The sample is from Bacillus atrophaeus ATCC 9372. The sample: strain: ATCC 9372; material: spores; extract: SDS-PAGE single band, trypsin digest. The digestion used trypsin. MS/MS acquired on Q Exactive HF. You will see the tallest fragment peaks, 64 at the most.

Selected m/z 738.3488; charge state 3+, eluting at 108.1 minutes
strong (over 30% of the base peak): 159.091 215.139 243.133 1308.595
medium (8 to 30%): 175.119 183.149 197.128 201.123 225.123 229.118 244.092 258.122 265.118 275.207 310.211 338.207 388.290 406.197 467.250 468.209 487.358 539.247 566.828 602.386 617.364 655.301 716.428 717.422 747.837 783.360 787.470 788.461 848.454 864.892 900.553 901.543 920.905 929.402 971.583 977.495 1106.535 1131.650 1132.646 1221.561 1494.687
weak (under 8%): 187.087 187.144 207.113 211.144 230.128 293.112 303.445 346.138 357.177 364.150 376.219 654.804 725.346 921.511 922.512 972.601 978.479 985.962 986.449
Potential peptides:
1) EIIEYAWSDEEMDDVLKK (0.99)
PTMs: none
Chemical formula: C98H149N21O35S
Monoisotopic mass: 2212.0246 Da
Precursor mass error: +0.0 ppm
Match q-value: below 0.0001
Source protein: DNA topoisomerase 4 subunit B (parE, A0ABM5LWY9)
Protein positions: 550-567
Neutral mass: 2212.025 Da
Order not fixed by the main ion series: E1-I2, M12-D13
Identified fragments:
159.091 → Imm-W
215.139 → a2
225.123 → b2-18
230.128 → int. AW-28
243.133 → b2
258.122 → int. AW
265.118 → int. EY-28
275.207 → y2
293.112 → int. EY
338.207 → b3-18
346.138 → int. EYA-18
364.150 → int. EYA
388.290 → y3
406.197 → int. IEY
467.250 → b4-18
487.358 → y4
602.386 → y5
654.804 → y11^2
747.837 → y12^2
783.360 → y13^2
848.454 → y7
864.892 → y14^2
920.905 → y15-17^2
929.402 → y15^2
977.495 → y8
985.962 → y16^2
1106.535 → y9
1221.561 → y10
1308.595 → y11
1494.687 → y12